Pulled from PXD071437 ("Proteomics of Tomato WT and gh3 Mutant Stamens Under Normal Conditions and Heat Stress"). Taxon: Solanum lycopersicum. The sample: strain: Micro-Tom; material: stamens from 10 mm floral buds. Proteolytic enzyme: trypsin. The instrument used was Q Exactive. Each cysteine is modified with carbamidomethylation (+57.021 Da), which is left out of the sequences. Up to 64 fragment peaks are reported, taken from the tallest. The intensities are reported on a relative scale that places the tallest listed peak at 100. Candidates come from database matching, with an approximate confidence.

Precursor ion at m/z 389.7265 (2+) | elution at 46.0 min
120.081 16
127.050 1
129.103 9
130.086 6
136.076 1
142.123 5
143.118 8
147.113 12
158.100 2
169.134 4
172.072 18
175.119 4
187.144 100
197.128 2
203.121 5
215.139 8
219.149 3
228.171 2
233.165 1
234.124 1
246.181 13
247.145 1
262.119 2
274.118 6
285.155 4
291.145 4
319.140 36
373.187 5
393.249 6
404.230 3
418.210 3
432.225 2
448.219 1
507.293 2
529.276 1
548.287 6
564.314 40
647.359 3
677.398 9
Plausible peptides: {"TLGNFVK": "secure"}
Mods: none
Monoisotopic mass: 777.4385 Da
Precursor mass error: -0.1 ppm
Intensity explained: 83%
Bond coverage: 6 of 6
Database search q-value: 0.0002
Measured neutral mass: 777.438 Da
Labelled peaks: 120.081 -> imm F, 129.103 -> y1-H2O, 130.086 -> y1-NH3, 147.113 -> y1, 172.072 -> int(GN), 187.144 -> a2, 197.128 -> b2-H2O, 215.139 -> b2, 219.149 -> int(FV-CO), 228.171 -> y2-H2O, 234.124 -> int(NF-CO), 246.181 -> y2, 247.145 -> int(FV), 262.119 -> int(NF), 285.155 -> int(LGN), 319.140 -> int(GNF), 393.249 -> y3, 418.210 -> int(GNFV), 432.225 -> int(LGNF), 507.293 -> y4, 564.314 -> y5, 677.398 -> y6